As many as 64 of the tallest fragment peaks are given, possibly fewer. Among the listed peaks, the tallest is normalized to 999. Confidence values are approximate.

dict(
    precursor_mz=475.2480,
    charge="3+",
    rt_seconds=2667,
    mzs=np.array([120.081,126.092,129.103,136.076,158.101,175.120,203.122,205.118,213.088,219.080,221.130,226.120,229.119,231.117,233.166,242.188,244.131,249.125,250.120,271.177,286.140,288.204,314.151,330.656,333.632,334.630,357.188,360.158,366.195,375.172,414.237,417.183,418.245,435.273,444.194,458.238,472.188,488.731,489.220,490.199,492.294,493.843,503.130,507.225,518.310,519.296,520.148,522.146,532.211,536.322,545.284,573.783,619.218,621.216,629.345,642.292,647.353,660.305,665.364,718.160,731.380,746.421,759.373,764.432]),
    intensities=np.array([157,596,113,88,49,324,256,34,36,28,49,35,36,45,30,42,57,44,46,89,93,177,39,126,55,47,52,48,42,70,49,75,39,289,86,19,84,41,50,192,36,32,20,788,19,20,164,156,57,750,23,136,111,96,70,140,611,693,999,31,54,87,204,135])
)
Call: KDMDK[Acetyl]VETFLR (65%) or [Acetyl]-KDMDKVETFLR (35%)
Too few site-determining ions to place the modification firmly.
Peak identities (top candidate):
665.364	y5
536.322	y4
660.305	b5
647.353	y5-H2O
126.092	imm K(ac)-NH3
175.120	y1
435.273	y3
759.373	b6
490.199	b4
288.204	y2
120.081	imm F
642.292	b5-H2O
764.432	y6
330.656	b5 2+
286.140	internal-DK[Acetyl]
271.177	y2-NH3
746.421	y6-H2O
472.188	b4-H2O
417.183	internal-MDK[Acetyl]
375.172	b3
532.211	internal-DMDK[Acetyl]
244.131	b2
731.380	a6
221.130	internal-TF-CO
249.125	internal-TF
418.245	y3-NH3
229.119	internal-VE
226.120	b2-H2O
519.296	y4-NH3
518.310	y4-H2O

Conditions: This sample is of Homo sapiens origin. Protein cleavage by trypsin. The experiment used HCD for fragmentation.